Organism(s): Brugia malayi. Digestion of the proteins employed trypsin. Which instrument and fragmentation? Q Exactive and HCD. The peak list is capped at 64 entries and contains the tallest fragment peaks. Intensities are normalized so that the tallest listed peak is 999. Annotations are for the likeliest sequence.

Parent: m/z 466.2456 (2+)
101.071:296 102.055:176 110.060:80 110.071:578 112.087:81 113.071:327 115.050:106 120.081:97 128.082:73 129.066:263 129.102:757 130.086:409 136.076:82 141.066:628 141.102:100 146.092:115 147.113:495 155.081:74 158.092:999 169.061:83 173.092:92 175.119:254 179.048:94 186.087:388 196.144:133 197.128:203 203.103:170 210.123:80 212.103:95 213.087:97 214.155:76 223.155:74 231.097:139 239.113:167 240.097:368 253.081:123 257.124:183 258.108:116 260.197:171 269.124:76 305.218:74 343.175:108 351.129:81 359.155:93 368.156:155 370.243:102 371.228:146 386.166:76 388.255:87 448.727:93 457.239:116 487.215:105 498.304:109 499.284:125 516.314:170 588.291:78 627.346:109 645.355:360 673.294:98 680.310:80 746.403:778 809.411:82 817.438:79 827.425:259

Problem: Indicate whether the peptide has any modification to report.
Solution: No, nothing to report.

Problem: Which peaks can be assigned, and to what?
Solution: y1 = 147.113, y2 = 260.197, y3 = 388.255, y4 = 516.314, y5 = 645.355, y6 = 746.403, y7 = 817.438, b2 = 186.087, y1-H2O = 129.102, y1-NH3 = 130.086, y3-H2O = 370.243, y3-NH3 = 371.228, y4-H2O = 498.304, y4-NH3 = 499.284, y5-H2O = 627.346, b2-NH3 = 169.061, b3-H2O = 269.124, a2 = 158.092, p-H2O^2 = 457.239, internal-TEQ = 359.155, internal-EQQ-H2O = 368.156, internal-EQQ = 386.166, internal-TEQQ = 487.215, Imm-Q = 101.071, Imm-E = 102.055

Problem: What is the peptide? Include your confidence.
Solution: NATEQQIK (prob. 99%)